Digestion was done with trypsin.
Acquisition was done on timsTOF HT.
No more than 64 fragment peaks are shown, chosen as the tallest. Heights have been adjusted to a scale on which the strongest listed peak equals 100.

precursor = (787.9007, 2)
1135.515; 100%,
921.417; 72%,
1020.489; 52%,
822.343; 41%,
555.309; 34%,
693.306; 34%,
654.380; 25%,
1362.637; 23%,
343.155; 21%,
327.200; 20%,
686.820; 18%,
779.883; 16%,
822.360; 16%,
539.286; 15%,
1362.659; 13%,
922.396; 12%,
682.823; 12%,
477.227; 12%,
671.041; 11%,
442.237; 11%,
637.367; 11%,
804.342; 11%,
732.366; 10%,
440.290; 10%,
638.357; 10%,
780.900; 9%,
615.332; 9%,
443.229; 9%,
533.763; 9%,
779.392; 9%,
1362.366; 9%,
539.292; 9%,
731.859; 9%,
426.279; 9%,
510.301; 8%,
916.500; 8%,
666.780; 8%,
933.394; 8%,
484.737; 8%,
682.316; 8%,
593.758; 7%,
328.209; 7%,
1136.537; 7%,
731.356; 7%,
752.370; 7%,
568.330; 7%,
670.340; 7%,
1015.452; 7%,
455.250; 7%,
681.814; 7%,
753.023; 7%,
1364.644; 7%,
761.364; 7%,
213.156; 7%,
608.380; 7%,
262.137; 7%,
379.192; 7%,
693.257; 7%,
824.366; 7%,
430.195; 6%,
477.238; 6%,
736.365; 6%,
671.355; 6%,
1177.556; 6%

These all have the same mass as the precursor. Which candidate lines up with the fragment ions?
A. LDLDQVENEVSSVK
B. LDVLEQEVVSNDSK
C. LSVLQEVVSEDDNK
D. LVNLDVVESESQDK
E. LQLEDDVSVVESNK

D; LVNLDVVESESQDK.

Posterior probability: 99%
Peak labels:
1135.515 y10
921.417 y8
1020.489 y9
822.343 y7
555.309 b5
693.306 y6
654.380 b6
1362.637 y12
327.200 b3
682.823 y12^2 2nd isotope
477.227 y4
637.367 b6-NH3
804.342 y7-H2O
732.366 y13^2 2nd isotope
440.290 b4
779.392 precursor-NH3^2
731.859 y13^2 isotope
682.316 y12^2 isotope
731.356 y13^2
681.814 y12^2
213.156 b2
262.137 y2